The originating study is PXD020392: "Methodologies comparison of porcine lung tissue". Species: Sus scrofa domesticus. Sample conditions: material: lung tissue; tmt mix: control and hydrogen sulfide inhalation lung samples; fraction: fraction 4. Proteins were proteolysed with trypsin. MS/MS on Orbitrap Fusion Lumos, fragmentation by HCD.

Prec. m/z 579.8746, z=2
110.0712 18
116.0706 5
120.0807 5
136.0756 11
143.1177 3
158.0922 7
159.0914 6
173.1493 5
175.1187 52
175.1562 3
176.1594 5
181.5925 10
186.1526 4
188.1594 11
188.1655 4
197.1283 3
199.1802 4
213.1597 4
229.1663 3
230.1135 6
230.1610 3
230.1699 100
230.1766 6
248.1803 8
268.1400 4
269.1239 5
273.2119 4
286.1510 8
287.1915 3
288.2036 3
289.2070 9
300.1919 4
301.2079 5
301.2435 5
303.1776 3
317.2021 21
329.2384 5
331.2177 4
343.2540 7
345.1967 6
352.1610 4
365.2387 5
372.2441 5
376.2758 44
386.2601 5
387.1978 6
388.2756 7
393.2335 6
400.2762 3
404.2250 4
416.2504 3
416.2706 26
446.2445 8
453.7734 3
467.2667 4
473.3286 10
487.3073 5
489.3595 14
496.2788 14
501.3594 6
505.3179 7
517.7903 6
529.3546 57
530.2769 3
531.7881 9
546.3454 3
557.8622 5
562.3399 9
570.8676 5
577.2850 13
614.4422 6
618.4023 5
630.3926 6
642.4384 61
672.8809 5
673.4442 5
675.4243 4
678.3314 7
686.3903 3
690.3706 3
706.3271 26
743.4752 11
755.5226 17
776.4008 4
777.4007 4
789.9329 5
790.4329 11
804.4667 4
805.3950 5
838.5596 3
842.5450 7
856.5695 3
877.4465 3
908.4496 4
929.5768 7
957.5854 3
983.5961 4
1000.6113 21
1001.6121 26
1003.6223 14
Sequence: (+229.16)-SVLLITQR [low]; (+229.16)-SVLLLTQR [low]
I/L variants: identical fragment masses.
Neutral mass: 1157.735 Da
Matched peaks for the first candidate: 175.1187: y1 +R; 303.1776: y2 +Q; 404.2250: y3 +T; 630.3926: y5 +LI; 743.4752: y6 +L; 372.2441: y6++; 842.5450: y7 +V; 317.2021: b1 +(+229.16)-S; 416.2706: b2 +V; 529.3546: b3 +L; 642.4384: b4 +L; 755.5226: b5 +I; 856.5695: b6 +T; 158.0922: y1-NH3; 286.1510: y2-NH3; 387.1978: y3-NH3; 838.5596: b6-H2O; 289.2070: a1; 388.2756: a2; 501.3594: a3; 614.4422: a4; 570.8676: parent-H2O++; 230.1699: intact tag